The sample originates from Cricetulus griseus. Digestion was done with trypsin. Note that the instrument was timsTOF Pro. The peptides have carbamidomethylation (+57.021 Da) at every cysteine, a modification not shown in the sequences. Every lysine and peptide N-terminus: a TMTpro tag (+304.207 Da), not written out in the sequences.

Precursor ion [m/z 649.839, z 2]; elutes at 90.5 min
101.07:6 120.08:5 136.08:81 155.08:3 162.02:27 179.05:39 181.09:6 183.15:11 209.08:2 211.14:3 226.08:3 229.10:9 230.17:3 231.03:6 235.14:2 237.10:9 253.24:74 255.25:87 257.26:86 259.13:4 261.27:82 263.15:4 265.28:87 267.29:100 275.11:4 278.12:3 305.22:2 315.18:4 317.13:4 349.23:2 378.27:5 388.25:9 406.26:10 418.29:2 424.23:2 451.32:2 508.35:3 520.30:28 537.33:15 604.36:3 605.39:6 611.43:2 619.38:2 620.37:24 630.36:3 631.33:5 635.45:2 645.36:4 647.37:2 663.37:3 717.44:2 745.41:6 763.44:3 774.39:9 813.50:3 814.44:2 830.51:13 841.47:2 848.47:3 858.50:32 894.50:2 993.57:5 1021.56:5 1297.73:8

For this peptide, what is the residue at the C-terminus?
C = cysteine.

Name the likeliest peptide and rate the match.
1) TNQPLYVC (99%)

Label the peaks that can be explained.
136.08 [immonium Y] | 179.05 [y1] | 278.12 [y2] | 378.27 [a1] | 406.26 [b1] | 520.30 [b2] | 620.37 [a3] | 630.36 [b3-H2O] | 631.33 [b3-NH3] | 745.41 [b4] | 830.51 [a5] | 841.47 [b5-NH3] | 858.50 [b5] | 993.57 [a6] | 1021.56 [b6]

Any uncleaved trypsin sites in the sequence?
No missed sites.

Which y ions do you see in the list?
y1 and y2.

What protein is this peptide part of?
Histidine--tRNA ligase, cytoplasmic (Hars1, A0A8C2LIL4), residues 502 to 509 (other genes whose proteins hold it: 1).